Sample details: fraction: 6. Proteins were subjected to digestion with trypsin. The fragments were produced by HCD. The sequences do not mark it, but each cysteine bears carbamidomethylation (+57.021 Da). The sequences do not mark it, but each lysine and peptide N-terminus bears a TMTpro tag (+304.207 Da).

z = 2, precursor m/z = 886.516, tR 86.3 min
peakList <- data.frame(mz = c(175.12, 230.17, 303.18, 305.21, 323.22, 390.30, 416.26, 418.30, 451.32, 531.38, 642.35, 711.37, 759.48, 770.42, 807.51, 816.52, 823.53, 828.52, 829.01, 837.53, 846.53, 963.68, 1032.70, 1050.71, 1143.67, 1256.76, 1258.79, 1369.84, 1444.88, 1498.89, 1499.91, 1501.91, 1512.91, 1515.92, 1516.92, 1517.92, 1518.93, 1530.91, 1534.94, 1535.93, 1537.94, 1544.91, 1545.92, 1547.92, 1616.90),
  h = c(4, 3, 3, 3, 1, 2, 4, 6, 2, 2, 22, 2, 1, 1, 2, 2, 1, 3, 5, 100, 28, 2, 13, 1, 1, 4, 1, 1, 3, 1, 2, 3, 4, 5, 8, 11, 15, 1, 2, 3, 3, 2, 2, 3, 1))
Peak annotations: {"175.12": "y1 +R", "303.18": "y2 +Q", "416.26": "y3 +I", "642.35": "y5 +PE", "418.30": "b1 +I", "531.38": "b2 +L", "963.68": "b3 +K", "711.37": "y6-H3PO4", "1143.67": "y7-H3PO4", "1256.76": "y8-H3PO4", "1032.70": "b4-H3PO4", "1258.79": "b6-H3PO4", "390.30": "a1", "837.53": "precursor-H3PO4++", "305.21": "cleaved tag"}
Peptide: ILKS[Phospho]PEIQR
Confidence in the match: 0.98
Calculated mass: 1771.0254 Da
Matched intensity: 58%
Bonds covered: 7 of 8
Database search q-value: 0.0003